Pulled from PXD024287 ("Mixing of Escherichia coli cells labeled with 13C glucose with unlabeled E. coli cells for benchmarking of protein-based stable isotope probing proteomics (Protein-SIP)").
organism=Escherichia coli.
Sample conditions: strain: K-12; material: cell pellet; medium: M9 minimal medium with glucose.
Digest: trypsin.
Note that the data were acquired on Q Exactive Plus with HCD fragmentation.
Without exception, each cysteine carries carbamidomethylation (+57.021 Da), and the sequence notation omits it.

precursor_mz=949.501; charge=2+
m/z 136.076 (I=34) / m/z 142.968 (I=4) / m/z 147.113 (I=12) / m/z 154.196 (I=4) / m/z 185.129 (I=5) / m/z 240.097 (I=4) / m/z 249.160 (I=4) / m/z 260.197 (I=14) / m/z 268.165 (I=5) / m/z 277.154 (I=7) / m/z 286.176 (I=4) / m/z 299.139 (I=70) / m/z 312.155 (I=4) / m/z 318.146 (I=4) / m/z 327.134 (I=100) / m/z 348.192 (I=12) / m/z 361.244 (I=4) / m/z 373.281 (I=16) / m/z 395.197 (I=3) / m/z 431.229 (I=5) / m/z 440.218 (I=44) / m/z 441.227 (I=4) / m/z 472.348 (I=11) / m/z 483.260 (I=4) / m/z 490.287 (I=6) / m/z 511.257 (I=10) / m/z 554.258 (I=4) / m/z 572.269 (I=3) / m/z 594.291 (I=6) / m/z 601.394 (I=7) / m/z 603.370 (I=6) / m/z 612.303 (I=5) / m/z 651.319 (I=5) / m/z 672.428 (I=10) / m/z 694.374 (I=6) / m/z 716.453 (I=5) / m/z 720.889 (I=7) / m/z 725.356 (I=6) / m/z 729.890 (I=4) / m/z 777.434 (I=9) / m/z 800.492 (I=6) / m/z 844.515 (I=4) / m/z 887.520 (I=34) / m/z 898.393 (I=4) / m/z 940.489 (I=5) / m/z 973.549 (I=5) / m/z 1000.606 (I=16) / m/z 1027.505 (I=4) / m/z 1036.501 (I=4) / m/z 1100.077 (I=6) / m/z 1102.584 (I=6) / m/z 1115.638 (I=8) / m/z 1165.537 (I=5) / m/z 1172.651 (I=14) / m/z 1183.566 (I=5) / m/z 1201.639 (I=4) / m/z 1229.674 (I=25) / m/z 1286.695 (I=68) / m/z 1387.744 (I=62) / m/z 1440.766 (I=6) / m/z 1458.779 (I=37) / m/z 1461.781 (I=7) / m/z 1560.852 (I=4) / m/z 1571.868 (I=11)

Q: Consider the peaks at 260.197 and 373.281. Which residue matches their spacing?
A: Gap of 113.084 observed, consistent with residue mass 113.084 for leucine or isoleucine (L/I).

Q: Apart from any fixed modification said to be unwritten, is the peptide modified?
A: No.

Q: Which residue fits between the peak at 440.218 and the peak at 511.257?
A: Delta = 71.039; match: alanine (A) (residue mass 71.037).

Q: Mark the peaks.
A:
  136.076 immonium Y
  147.113 y1+
  185.129 internal LA
  249.160 internal YL-CO
  260.197 y2+
  268.165 internal LAT-H2O
  277.154 internal YL
  286.176 internal LAT
  299.139 a2+
  327.134 b2+
  348.192 internal YLA
  373.281 y3+
  440.218 b3+
  472.348 y4+
  483.260 a4+
  511.257 b4+
  594.291 b5-H2O+
  601.394 y5+
  612.303 b5+
  651.319 b6-H2O+
  672.428 y6+
  694.374 y14++
  720.889 y15-H2O++
  729.890 y15++
  777.434 y16-H2O++
  800.492 y7+
  887.520 y8+
  898.393 b9+
  940.489 p-H2O++
  1000.606 y9+
  1115.638 y10+
  1172.651 y11+
  1229.674 y12+
  1286.695 y13+
  1387.744 y14+
  1440.766 y15-H2O+
  1458.779 y15+
  1571.868 y16+

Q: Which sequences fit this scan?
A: YYLATGGGDISQAEVLLK
Estimated probability: 99%
Looks chimeric with: ESLEQRPDVEQADVSITEAHVTGTASAEQLIETIK (4+, m/z 949.48): y3+ 361.244, y4+ 490.287, y5+ 603.370, y6+ 716.453, y7+ 844.515, b10+ 1183.566, y14+ 1461.781, y15+ 1560.852